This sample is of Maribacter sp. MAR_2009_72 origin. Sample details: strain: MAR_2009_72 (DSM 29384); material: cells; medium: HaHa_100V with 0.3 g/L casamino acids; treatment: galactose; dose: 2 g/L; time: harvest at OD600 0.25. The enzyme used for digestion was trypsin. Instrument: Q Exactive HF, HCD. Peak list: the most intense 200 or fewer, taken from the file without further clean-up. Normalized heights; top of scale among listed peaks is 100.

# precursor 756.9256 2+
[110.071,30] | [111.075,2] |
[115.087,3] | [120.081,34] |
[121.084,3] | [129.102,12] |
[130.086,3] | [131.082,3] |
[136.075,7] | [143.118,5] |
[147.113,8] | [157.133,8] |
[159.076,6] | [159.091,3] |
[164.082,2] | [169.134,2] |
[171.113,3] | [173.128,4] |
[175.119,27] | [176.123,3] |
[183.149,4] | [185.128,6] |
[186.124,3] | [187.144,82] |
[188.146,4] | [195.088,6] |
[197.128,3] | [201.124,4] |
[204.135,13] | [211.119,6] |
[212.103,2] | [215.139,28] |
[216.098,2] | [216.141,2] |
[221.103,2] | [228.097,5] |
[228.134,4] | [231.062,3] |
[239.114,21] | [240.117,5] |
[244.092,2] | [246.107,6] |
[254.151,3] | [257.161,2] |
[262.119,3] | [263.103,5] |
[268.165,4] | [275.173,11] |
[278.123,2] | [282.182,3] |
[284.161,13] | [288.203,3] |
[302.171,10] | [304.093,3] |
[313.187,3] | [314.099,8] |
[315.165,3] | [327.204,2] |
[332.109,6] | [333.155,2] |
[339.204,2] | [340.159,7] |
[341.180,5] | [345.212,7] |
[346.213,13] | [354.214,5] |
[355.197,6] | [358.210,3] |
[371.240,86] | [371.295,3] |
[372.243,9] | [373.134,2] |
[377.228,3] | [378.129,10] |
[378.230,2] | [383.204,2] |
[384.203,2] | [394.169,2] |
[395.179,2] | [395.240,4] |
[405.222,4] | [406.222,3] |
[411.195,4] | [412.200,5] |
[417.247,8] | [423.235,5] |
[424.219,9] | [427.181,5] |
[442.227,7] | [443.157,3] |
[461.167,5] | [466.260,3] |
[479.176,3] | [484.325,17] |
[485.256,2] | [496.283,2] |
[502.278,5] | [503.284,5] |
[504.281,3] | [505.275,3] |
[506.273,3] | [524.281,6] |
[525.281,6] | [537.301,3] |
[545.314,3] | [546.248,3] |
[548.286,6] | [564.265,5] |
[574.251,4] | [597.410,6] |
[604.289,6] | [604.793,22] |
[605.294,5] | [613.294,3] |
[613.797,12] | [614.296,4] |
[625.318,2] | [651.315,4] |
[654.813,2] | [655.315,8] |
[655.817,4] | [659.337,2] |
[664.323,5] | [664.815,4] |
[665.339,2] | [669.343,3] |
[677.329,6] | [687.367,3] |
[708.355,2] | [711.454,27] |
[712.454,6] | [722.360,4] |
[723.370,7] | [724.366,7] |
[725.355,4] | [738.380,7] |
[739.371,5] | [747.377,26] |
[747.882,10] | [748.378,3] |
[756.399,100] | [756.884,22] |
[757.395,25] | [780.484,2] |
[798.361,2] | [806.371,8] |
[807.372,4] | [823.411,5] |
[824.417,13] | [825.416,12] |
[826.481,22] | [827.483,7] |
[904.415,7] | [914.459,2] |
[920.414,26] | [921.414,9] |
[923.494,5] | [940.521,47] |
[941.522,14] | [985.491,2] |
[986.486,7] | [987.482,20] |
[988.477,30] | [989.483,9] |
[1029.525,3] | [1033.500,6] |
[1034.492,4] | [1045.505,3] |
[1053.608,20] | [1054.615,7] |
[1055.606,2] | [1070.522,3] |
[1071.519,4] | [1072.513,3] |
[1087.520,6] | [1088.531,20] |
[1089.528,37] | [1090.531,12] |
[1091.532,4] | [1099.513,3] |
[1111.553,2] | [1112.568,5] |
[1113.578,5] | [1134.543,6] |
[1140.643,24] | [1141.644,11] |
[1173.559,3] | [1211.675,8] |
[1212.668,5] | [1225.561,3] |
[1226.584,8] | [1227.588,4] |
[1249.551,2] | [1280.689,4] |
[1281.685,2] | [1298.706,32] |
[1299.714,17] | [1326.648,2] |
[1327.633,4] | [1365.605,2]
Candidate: TISASLNNDLIPVR
Certainty: very high, 98%
Other candidates: none in contention
Modified residues: none; Cleavages seen: 10 of 13; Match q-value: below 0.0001; Precursor neutral mass: 1511.837 Da; Stretches of unproven order: T1-I2, N8-D9, P12-V13
What each peak is: y1 at 175.12, y1 13C at 176.12, a2 at 187.14, a2 13C at 188.15, b2-H2O at 197.13, b2 at 215.14, b2 13C at 216.14, int(SAS-H2O) at 228.10, int(SAS) at 246.11, y2-NH3 at 257.16, b3-H2O at 284.16, b3 at 302.17, int(SLN) at 315.17, y3-NH3 at 354.21, b4-H2O at 355.20, y3 at 371.24, y3 13C at 372.24, b5-H2O at 442.23, y4 at 484.33, y5 at 597.41, b7 at 687.37, y7 at 826.48, y7 13C at 827.48, y8-NH3 at 923.49, y8 at 940.52, y8 13C at 941.52, b10 at 1029.53, y9 at 1053.61, y9 13C at 1054.62, y10 at 1140.64, y10 13C at 1141.64, y11 at 1211.68, y12-H2O at 1280.69, y12-H2O 13C at 1281.69, y12 at 1298.71, y12 13C at 1299.71